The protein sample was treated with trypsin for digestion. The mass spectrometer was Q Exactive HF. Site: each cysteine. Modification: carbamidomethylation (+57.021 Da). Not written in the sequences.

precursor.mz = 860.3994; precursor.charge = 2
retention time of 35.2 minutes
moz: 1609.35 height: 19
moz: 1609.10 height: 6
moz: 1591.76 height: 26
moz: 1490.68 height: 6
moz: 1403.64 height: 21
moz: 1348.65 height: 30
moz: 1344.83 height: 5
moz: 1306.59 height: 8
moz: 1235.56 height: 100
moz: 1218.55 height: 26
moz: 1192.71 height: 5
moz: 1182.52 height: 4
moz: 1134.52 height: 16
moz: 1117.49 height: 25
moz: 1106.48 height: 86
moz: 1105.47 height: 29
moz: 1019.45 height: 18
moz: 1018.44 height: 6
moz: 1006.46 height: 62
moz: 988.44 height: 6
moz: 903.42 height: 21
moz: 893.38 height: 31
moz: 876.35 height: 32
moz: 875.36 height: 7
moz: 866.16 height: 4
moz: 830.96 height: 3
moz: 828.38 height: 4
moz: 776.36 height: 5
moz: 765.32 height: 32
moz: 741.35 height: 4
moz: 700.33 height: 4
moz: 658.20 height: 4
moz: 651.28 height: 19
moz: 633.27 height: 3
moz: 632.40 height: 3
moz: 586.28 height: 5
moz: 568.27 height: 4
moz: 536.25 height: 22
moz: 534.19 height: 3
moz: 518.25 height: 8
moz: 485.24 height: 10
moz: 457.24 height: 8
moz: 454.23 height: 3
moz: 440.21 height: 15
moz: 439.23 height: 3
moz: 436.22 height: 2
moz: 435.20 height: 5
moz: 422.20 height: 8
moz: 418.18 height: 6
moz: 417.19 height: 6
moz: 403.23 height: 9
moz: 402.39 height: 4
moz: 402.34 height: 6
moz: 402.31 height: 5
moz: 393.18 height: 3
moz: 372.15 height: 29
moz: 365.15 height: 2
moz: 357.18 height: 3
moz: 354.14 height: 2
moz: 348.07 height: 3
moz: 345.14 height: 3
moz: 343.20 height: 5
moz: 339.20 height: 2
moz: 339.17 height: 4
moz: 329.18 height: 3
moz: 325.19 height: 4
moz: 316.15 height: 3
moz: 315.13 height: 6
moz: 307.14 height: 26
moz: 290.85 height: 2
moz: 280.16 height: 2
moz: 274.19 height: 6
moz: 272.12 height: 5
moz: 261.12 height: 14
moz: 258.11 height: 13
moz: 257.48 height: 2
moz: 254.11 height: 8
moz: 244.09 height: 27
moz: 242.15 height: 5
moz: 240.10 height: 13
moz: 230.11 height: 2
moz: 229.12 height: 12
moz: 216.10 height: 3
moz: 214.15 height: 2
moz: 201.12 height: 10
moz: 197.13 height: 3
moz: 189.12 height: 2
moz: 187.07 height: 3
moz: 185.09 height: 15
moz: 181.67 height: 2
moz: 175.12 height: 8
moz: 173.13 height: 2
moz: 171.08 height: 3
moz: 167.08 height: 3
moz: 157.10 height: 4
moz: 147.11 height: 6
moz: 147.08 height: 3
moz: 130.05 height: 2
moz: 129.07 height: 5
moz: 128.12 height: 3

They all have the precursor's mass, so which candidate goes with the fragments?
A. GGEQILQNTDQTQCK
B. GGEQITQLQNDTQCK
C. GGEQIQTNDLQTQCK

Option B. Matched b and y ions per candidate: 9 for A, 15 for B and 11 for C.

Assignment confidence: 99%
What each peak is: 147.11 y1, 307.14 y2, 435.20 y3, 536.25 y4, 651.28 y5, 765.32 y6, 893.38 y7, 1006.46 y8, 1134.52 y9, 1235.56 y10, 1348.65 y11, 244.09 b3, 372.15 b4, 485.24 b5, 586.28 b6, 417.19 y3-H2O, 418.18 y3-NH3, 633.27 y5-H2O, 875.36 y7-H2O, 876.35 y7-NH3, 1117.49 y9-NH3, 1218.55 y10-NH3, 354.14 b4-H2O, 568.27 b6-H2O, 216.10 a3, 457.24 a5, 187.07 internal GE, 214.15 internal QI-CO, 230.11 internal TQ, 240.10 internal EQ-H2O, 242.15 internal QI, 258.11 internal EQ, 315.13 internal GEQ, 325.19 internal QIT-H2O, 343.20 internal QIT, 345.14 internal DTQ